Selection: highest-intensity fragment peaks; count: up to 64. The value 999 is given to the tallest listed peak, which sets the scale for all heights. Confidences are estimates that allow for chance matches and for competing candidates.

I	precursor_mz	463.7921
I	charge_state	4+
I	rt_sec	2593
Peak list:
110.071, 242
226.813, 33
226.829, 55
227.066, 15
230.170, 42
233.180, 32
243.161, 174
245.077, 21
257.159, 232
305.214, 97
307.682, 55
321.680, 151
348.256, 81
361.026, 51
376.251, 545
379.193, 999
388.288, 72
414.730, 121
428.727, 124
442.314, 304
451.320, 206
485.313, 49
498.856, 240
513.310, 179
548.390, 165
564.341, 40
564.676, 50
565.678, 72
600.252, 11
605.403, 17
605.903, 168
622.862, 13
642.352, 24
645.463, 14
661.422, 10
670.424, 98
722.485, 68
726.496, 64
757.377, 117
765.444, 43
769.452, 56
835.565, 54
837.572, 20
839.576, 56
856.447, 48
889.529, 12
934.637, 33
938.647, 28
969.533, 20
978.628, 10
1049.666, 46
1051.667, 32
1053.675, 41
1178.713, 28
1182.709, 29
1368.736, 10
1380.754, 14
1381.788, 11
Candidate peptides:
  (tmtpro)-AHEDVIK(tmtpro)K(tmtpro) (low, 50%)
  (tmtpro)-AHEDVLK(tmtpro)K(tmtpro) (low, 50%)
The I/L forms fit the peaks equally well.
Neutral mass: 1851.139 Da
Peak labels for the leading candidate: immonium H at 110.07; internal ED-18 at 227.07; internal ED at 245.08; b2^2 at 257.16; intact tag at 305.21; b3^2 at 321.68; a1 at 348.26; b1 at 376.25; b4^2 at 379.19; b5^2 at 428.73; y2^2 at 442.31; y1 at 451.32; a2 at 485.31; y3^2 at 498.86; b2 at 513.31; y4^2 at 548.39; y5^2 at 605.90; b3 at 642.35; internal VIK(tmtpro) at 645.46; y6-18^2 at 661.42; y6^2 at 670.42; b4 at 757.38; b5 at 856.45; b6 at 969.53

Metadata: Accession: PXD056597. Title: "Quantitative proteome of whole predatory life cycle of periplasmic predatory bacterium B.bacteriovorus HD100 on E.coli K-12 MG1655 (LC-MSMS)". Biological source: Bdellovibrio bacteriovorus HD100. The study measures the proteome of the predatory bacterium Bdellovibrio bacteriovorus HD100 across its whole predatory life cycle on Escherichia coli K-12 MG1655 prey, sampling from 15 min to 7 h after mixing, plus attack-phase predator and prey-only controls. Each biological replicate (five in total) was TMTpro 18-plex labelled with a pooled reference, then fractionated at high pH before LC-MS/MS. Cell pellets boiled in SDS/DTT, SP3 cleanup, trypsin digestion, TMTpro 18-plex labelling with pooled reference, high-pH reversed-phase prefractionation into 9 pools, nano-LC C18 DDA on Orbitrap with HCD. Recorded for this sample: strain: HD100 and K-12 MG1655; material: cell pellet; genotype: wild type; medium: Ca/HEPES buffer. Protease: trypsin. The experiment used Orbitrap Fusion Lumos as its mass spectrometer.